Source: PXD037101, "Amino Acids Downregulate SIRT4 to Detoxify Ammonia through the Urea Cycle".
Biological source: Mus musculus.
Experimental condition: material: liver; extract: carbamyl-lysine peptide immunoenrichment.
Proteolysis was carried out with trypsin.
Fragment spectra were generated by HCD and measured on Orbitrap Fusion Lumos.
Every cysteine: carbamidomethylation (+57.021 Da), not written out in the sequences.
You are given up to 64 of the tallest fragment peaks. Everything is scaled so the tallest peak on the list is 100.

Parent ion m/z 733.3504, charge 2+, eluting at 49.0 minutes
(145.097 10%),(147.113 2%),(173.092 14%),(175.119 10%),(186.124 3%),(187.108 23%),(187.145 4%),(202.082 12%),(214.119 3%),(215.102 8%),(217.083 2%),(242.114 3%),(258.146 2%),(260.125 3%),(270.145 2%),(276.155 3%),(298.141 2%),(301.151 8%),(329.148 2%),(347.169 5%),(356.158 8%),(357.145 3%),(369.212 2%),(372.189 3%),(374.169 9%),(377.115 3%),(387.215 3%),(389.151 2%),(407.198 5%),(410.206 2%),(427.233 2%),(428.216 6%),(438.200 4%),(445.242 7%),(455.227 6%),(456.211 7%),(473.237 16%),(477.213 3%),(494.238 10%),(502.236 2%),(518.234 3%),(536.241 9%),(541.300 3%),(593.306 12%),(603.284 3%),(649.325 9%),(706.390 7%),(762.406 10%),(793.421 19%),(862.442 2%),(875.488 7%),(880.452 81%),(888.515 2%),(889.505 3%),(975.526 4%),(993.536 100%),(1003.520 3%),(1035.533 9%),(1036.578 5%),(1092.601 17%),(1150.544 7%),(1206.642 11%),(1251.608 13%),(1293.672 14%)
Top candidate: DVTDCLLIEMEK, 0.99
Elemental formula: C61H104N14O23S2
Calculated mass: 1464.6840 Da
Precursor mass error: +1.5 ppm
Bond coverage: 10 of 11
From protein: Cytochrome P450 2E1 (Cyp2e1, Q05421)
Organism: Mus musculus
Residues the ladder does not order: D1-V2
Peaks accounted for:
147.113 y1 +K
276.155 y2 +E
407.198 y3 +M
536.241 y4 +E
649.325 y5 +I
762.406 y6 +L
875.488 y7 +L
1035.533 y8 +C
1150.544 y9 +D
1251.608 y10 +T
215.102 b2 +DV
258.146 y2-H2O
518.234 y4-H2O
298.141 b3-H2O
187.108 a2
Likely co-fragmented peptide: TASNVISSIVFGDR (2+, m/z 733.39): b2 173.092, y1 175.119, b3 260.125, y3 347.169, b4 374.169, b5 473.237, y4 494.238, y5 593.306, y6 706.390, y7 793.421, y8 880.452, y9 993.536, y10 1092.601, y11 1206.642